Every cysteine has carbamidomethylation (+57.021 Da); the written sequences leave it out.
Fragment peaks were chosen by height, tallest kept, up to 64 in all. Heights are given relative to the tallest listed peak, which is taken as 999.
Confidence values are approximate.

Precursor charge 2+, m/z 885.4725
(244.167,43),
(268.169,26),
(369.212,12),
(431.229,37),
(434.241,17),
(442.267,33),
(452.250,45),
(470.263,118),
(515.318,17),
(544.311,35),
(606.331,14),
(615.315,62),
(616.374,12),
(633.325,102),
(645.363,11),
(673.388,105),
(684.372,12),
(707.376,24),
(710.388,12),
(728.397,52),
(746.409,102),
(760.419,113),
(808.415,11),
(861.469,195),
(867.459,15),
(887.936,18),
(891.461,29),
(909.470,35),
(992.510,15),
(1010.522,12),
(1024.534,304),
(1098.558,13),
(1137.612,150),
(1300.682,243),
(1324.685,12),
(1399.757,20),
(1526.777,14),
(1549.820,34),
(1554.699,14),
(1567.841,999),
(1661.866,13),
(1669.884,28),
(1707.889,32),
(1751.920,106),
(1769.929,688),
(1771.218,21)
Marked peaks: 244.167 -> y2+ +PK; 515.318 -> y5+ +TGL; 616.374 -> y6+ +T; 673.388 -> y7+ +G; 760.419 -> y8+ +S; 861.469 -> y9+ +T; 1024.534 -> y10+ +Y; 1137.612 -> y11+ +I; 1300.682 -> y12+ +Y; 1399.757 -> y13+ +V; 1567.841 -> y15+ +PA; 470.263 -> b5+; 633.325 -> b6+ +Y; 746.409 -> b7+ +I; 909.470 -> b8+ +Y; 1010.522 -> b9+ +T; 1526.777 -> b15+; 1549.820 -> y15-H2O+; 452.250 -> b5-H2O+; 615.315 -> b6-H2O+; 728.397 -> b7-H2O+; 891.461 -> b8-H2O+; 992.510 -> b9-H2O+; 442.267 -> a5+; 1769.929 -> precursor+; 268.169 -> internal-PAV; 369.212 -> internal-TPAV; 431.229 -> internal-PAVY; 544.311 -> internal-PAVYI; 707.376 -> internal-PAVYIY
Best hit: TTPAVYIYTSGTTGLPK
Estimated confidence: 0.99
Could also be: -
Modifications: none; Chemical formula: C81H128N18O26; Explained intensity: 91%; Bond coverage: 11 of 16; Measured neutral mass: 1768.930 Da; Cleavage: one end was not made by the enzyme; Residues the ladder does not order: P3-A4, T13-L15, P16-K17

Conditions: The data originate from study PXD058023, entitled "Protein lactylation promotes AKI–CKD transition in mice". organism=Mus musculus. The proteins were cleaved with trypsin. Spectra from timsTOF Pro. Fragment m/z values are singly charged equivalents where a charge could be assigned, and as recorded otherwise.